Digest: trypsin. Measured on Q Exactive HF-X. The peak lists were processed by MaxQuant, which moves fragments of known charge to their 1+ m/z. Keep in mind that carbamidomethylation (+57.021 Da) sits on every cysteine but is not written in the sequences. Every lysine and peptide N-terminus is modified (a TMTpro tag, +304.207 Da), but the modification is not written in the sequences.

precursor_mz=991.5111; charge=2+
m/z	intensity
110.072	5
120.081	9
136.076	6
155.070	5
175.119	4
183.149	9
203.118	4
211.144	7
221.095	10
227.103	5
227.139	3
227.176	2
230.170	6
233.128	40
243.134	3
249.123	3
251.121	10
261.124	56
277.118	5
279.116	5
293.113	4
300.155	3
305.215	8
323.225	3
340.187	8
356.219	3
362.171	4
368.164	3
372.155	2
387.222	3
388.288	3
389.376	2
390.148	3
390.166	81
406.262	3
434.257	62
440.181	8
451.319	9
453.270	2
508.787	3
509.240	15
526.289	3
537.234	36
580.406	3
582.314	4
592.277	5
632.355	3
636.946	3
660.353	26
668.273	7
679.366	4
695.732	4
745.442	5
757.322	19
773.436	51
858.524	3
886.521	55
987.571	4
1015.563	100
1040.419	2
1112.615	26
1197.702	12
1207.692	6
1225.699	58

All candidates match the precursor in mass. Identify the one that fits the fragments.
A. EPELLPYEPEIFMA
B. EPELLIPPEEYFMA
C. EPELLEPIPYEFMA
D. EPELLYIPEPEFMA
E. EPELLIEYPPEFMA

Pick C, EPELLEPIPYEFMA.

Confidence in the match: 99%
Fragment ions: y2 = 221.095, y3 = 368.164, y6 = 757.322, b1 = 434.257, b3 = 660.353, b4 = 773.436, b5 = 886.521, b6 = 1015.563, b7 = 1112.615, b8 = 1225.699, b8-H2O = 1207.692, a1 = 406.262, a3 = 632.355, a4 = 745.442, a5 = 858.524, a6 = 987.571, a8 = 1197.702, internal-PI-CO = 183.149, internal-PI = 211.144, internal-PE = 227.103, internal-LL = 227.176, internal-PY-CO = 233.128, internal-EL = 243.134, internal-EF-CO = 249.123, internal-FM-CO = 251.121, internal-PY = 261.124, internal-EF = 277.118, internal-FM = 279.116, internal-YE = 293.113, internal-PEL = 340.187, internal-ELL = 356.219, internal-PYE-H2O = 372.155, internal-PYE = 390.166, internal-YEF = 440.181, internal-PELL = 453.270, internal-PYEF = 537.234, internal-PELLE = 582.314, internal-PYEFM = 668.273, internal-PELLEP = 679.366, immonium F = 120.081, immonium Y = 136.076, intact tag = 305.215